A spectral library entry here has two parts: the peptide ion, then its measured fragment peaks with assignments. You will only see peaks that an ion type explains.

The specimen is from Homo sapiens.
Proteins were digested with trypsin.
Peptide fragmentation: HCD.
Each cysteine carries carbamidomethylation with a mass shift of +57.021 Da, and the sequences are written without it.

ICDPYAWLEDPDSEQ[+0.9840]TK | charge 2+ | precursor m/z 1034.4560
129.103 | 74 (y(1)-H2O); 133.044 | 24 (C(cam) immonium)
136.076 | 54 (Y immonium); 147.113 | 51 (y(1))
274.124 | 27 (b(2)); 332.163 | 50 (int(PYA))
359.192 | 10 (y(3)-H2O); 376.152 | 12 (int(DPY))
389.151 | 45 (b(3)); 447.188 | 10 (int(DPYA))
558.207 | 9 (int(PDSEQ[+0.9840])); 593.276 | 9 (y(5))
720.307 | 50 (b(6)); 805.360 | 100 (y(7))
840.376 | 13 (y(14) 2+); 906.384 | 23 (b(7))
920.385 | 28 (y(8)); 1049.429 | 38 (y(9))
1162.526 | 52 (y(10)); 1348.581 | 40 (y(11))
1419.624 | 10 (y(12))
Probability correct: 99%

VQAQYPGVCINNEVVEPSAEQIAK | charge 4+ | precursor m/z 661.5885
101.072 | 12 (Q immonium); 102.056 | 30 (E immonium)
129.103 | 44 (y(1)-H2O); 130.087 | 16 (y(1)-NH3)
133.044 | 37 (C(cam) immonium); 136.077 | 57 (Y immonium)
147.114 | 35 (y(1)); 201.125 | 23 (y(2)-NH3)
211.108 | 15 (b(2)-NH3); 218.151 | 12 (y(2))
228.136 | 41 (b(2)); 299.173 | 15 (b(3))
358.137 | 14 (int(NNE)); 422.235 | 68 (y(8) 2+)
427.234 | 18 (b(4)); 590.296 | 42 (b(5))
626.314 | 10 (int(PSAEQI)); 659.372 | 10 (y(6))
744.367 | 24 (b(7)); 746.412 | 18 (y(7))
843.461 | 100 (y(8)); 972.504 | 22 (y(9))
1071.583 | 21 (y(10))
Probability correct: 99%